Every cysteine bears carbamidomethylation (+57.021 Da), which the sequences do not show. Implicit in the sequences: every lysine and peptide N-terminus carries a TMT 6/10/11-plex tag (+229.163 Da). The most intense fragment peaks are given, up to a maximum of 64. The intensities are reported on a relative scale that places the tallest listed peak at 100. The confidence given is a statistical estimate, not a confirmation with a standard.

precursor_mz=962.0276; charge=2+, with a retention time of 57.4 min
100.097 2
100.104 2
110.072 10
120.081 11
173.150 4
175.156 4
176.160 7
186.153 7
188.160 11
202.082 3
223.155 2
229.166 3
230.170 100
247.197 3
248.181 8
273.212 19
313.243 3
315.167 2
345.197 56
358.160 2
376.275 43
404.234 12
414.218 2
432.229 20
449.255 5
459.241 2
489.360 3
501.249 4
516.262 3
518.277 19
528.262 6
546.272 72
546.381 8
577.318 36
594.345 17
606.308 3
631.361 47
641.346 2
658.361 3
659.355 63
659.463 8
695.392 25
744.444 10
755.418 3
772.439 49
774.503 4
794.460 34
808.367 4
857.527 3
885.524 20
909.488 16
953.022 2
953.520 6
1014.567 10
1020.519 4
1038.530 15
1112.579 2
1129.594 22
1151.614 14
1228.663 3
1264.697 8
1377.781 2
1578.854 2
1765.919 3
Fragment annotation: 202.082 [internal-SN], 230.170 [intact tag], 315.167 [internal-SNL], 345.197 [b1], 358.160 [internal-LED], 376.275 [y1], 404.234 [a2], 414.218 [b2-H2O], 432.229 [b2], 518.277 [a3], 528.262 [b3-H2O], 546.272 [b3], 577.318 [y2-NH3], 594.345 [y2], 631.361 [a4], 641.346 [b4-H2O], 659.355 [b4], 695.392 [y3], 744.444 [a5], 755.418 [b5-NH3], 772.439 [b5], 794.460 [y4], 857.527 [a6], 885.524 [b6], 909.488 [y5], 953.022 [precursor-H2O 2+], 953.520 [precursor-NH3 2+], 1014.567 [b7], 1020.519 [y6-H2O], 1038.530 [y6], 1129.594 [b8], 1151.614 [y7], 1228.663 [b9], 1264.697 [y8], 1377.781 [y9], 1578.854 [y11]
Interpretation: DSNLLLEDVTW(diox)K
Estimated confidence: 90%
Chemical formula: C80[13C]8H141N17[15N]2O28
Monoisotopic mass: 1922.0403 Da
Precursor error: +0.2 ppm
Cleavages seen: 11 of 11
Species: Mus musculus
Precursor neutral mass: 1922.041 Da

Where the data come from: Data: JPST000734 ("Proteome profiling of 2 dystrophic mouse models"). The specimen is from Mus musculus. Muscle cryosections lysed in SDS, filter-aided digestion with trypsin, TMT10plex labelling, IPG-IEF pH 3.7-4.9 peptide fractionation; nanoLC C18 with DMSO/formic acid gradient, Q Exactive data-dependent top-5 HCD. The sample: strain: C57BL/6 background; material: tibialis anterior muscle; health: mixed: healthy and Duchenne muscular dystrophy models; time: 16 weeks of age; multiplexed genotypes: wild type, mdx, mdx52 (3 mice each); fraction: IEF fraction 16. The peptides result from digestion with trypsin. How were the spectra acquired? On Q Exactive, using HCD.